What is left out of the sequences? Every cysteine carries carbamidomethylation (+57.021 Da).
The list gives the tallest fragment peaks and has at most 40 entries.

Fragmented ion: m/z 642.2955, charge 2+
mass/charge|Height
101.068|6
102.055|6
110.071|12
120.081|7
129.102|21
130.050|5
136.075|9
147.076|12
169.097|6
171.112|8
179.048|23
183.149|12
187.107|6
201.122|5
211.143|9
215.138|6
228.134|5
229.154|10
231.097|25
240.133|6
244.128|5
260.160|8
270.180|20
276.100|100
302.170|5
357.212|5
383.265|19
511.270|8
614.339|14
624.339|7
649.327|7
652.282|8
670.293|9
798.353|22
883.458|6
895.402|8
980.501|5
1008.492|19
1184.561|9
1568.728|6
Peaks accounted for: 110.071 immonium H, 179.048 y1, 183.149 int(PI-CO), 201.122 int(TV), 211.143 int(PI), 228.134 int(VQ), 276.100 y2, 652.282 b7-H2O, 670.293 b7, 798.353 b8, 895.402 b9, 980.501 a10, 1008.492 b10
Proposed sequence: GSHMGTVQPIPC [highly likely]
Chemical formula: C53H86N16O17S2 | Monoisotopic mass: 1282.5798 Da | Backbone bonds with an ion: 5 of 11 | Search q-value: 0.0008 | Protein match: Constitutive coactivator of PPAR-gamma-like protein 1 (FAM120A, Q6A0A9) | Species: Mus musculus | Residues the ladder does not order: G1-V7

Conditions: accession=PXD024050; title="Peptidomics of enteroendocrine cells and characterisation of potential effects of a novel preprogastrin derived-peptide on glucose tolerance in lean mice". This sample is of Mus musculus origin. A protease was not used on the sample before the peptides were measured. The experiment used Q Exactive as its mass spectrometer.